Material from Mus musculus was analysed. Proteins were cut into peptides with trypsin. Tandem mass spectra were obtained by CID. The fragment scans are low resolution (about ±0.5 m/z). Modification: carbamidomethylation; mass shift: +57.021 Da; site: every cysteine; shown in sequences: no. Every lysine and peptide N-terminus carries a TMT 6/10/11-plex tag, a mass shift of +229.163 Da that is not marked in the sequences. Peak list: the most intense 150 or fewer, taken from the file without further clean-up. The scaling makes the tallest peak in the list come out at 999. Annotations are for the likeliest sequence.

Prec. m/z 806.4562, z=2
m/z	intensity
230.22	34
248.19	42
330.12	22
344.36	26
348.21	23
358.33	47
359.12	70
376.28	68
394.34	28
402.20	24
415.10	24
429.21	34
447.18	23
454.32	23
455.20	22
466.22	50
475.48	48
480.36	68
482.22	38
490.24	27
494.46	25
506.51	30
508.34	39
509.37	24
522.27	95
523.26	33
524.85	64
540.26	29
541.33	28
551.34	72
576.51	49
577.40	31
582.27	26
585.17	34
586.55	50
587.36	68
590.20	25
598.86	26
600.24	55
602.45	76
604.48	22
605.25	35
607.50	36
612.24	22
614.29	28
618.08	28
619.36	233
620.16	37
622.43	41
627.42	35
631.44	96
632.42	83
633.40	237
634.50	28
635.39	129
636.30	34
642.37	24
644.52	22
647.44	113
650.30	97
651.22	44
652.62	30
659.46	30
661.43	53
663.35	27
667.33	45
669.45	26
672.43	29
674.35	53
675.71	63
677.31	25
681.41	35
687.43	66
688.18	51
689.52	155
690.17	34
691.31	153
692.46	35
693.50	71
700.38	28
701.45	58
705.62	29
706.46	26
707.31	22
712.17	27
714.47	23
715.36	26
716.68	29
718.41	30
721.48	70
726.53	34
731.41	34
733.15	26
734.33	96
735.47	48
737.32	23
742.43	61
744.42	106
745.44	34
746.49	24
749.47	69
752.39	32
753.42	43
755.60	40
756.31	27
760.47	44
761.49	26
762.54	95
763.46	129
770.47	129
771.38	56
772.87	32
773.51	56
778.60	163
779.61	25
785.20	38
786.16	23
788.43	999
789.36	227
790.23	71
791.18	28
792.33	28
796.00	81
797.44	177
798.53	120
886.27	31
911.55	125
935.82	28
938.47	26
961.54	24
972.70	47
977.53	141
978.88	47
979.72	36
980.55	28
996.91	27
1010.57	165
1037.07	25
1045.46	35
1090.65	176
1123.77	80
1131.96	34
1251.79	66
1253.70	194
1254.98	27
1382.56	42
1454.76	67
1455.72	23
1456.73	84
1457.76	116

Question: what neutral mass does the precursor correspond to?
Using (m/z − 1.00728) × 2, the mass is 1610.898 Da.

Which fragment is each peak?
y5 701.45, y7 977.53, y8 1090.65, y9 1253.70, b1 359.12, b2 522.27, b3 635.39, b5 911.55, b6 1010.57, b7 1123.77, b8 1251.79, a4 770.47, b2 iso1 523.26, b3 iso1 636.30

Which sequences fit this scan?
- EYIYLVIQWR | 99%

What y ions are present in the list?
y5, y7, y8 and y9.

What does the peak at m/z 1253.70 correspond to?
You are looking at y9 at m/z 1253.70, which corresponds to the last 9 residues (YIYLVIQWR), charge 1+.

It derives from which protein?
E3 ubiquitin-protein ligase NEDD4 (Nedd4, P46935), residues 718 to 727.